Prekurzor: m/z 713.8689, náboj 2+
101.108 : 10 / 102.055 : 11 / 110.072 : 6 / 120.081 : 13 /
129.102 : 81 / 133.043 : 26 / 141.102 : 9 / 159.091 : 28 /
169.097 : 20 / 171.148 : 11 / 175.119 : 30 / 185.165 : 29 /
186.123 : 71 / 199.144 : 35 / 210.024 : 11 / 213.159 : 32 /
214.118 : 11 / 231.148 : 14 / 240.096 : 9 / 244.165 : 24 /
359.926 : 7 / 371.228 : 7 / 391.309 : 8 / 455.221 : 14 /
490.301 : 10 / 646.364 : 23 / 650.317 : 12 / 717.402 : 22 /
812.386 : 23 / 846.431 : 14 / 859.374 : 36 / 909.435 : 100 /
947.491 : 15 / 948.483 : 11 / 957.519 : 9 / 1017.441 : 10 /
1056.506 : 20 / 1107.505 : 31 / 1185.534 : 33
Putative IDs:
* KIEFPPPNEEAR, 0.90
Matched intensity: 30%
Bonds covered: 5 of 11
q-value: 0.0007
Species: Homo sapiens
Measured neutral mass: 1425.723 Da
Residues the ladder does not order: K1-I2, P6-A11
Labelled peaks:
- 175.119: y1
- 812.386: y7
- 909.435: y8
- 455.221: y8^2
- 1056.506: y9
- 1185.534: y10
- 371.228: b3
- 101.108: a1
- 102.055: immonium E
- 120.081: immonium F

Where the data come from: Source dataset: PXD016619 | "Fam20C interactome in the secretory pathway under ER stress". Species sampled: Homo sapiens. Protease: trypsin. MS2 spectra: HCD, acquired on Q Exactive.